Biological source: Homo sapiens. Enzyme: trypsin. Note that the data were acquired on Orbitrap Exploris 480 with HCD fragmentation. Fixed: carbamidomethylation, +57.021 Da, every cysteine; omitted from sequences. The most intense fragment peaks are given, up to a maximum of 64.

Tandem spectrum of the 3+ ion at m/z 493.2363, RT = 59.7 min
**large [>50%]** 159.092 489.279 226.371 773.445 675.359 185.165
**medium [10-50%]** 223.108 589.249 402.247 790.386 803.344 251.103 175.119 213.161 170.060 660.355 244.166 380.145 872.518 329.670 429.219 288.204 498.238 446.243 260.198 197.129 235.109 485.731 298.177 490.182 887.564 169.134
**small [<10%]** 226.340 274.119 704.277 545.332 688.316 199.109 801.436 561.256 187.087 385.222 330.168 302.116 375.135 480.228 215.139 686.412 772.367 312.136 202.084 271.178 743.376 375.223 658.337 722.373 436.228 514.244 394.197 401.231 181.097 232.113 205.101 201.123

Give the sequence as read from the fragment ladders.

Precursor m/z 493.2363, charge 3+, neutral mass 1476.687 Da.

Starting from water plus a proton (19.018), the y series reads from the C-terminus:
y1 175.119: +156.101 = R
y2 288.204: +113.085 = L/I
y3 402.247: +114.043 = N
y4 489.279: +87.032 = S
y5 675.359: +186.080 = W
y6 790.386: +115.027 = D
From the end of the y ladder to the whole peptide (MH+): 687.31 = a gap, left open

b ions, from the N-terminus, starting at a proton (1.007):
b2 197.129: +196.122 = possibly P + V
b3 298.177: +101.048 = T
b4 429.219: +131.042 = M
b5 589.249: +160.030 = C(+57.02)
b6 688.316: +99.067 = V
b7 803.344: +115.028 = D

So far the sequence reads (196.122 Da)TMCVDWSNLR, with masses in place of the unread parts. Read L as L or I.

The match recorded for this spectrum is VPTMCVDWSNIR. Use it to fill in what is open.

VP weighs 196.121, for the gap of 196.122.
Peptide mass: 1476.685 Da (calculated).

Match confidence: 99%
Assigned peaks:
175.119 y1
288.204 y2
402.247 y3
489.279 y4
675.359 y5
790.386 y6
197.129 b2
298.177 b3
429.219 b4
589.249 b5
688.316 b6
803.344 b7
271.178 y2-NH3
385.222 y3-NH3
658.337 y5-NH3
329.670 y5-NH3^2
436.228 y7-H2O^2
169.134 a2
561.256 a5
181.097 int. PT-H2O
199.109 int. PT
202.084 int. SN
274.119 int. WS
302.116 int. DW
375.135 int. CVD
490.182 int. PTMC
704.277 int. PTMCVD
159.092 imm W